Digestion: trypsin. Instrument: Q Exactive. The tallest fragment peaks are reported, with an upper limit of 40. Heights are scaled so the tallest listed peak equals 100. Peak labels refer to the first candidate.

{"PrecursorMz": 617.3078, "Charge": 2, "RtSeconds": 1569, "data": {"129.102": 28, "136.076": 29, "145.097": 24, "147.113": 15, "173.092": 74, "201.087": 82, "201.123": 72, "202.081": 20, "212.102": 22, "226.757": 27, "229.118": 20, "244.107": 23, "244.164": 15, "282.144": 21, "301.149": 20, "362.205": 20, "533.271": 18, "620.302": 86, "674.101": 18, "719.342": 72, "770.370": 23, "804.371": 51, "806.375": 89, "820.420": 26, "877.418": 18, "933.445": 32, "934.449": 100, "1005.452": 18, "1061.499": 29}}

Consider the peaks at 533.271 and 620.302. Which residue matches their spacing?
The spacing of 87.031 matches serine (S), whose residue mass is 87.032.

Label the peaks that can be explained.
y1 at 147.11, y4 at 362.21, y6 at 533.27, y7 at 620.30, y9 at 820.42, b2 at 201.09, y1-H2O at 129.10, y2-NH3 at 201.12, b3-H2O at 282.14, a2 at 173.09, NS internal at 202.08, VNS internal at 301.15

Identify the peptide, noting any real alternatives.
EAVNSLSGNGSAK (0.99)

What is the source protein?
PH domain-containing protein (LOC101250798, K4BZG0), residues 81 to 93.

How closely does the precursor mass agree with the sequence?
The computed m/z is 617.3071; the error is therefore +1.1 ppm.

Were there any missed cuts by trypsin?
None.

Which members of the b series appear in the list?
b2.